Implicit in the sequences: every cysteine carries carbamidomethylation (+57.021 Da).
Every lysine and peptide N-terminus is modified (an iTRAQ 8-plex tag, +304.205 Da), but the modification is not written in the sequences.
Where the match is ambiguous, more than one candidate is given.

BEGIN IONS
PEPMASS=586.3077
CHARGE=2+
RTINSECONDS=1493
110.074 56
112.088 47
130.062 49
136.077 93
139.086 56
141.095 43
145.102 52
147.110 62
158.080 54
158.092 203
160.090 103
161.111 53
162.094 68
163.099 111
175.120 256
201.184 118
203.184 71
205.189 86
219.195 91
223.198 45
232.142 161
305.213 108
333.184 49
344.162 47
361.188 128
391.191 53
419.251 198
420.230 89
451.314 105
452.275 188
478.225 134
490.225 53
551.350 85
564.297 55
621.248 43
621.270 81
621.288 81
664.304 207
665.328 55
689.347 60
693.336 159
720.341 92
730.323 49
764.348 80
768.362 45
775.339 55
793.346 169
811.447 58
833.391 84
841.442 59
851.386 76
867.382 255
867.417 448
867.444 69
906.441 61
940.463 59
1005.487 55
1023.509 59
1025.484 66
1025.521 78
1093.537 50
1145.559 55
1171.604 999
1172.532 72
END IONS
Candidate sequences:
- FVMEEGR	0.99
Modifications: only the fixed ones | Formula: C44[13C]7H82N13[15N]O15S | Calculated monoisotopic mass: 1170.6010 Da | Protein match: Fructose-1,6-bisphosphatase 1 (FBP1, A0ABI7WF20) | Protein positions: 17-23 | Organism: Felis catus | Observed mass: 1170.601 Da
Peaks accounted for: 112.088 = R-NH3 immonium; 158.092 = y1-NH3; 175.120 = y1; 232.142 = y2; 305.213 = whole tag; 344.162 = y3-NH3; 361.188 = y3; 452.275 = b1; 490.225 = y4; 551.350 = b2; 621.270 = y5; 720.341 = y6; 811.447 = b4; 940.463 = b5

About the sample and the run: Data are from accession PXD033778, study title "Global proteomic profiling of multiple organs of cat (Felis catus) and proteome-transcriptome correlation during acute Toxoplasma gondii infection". Source species: Felis catus. Sample conditions: time: 7 days post-infection. Digestion of the proteins employed trypsin. Analysis was carried out on TripleTOF 5600.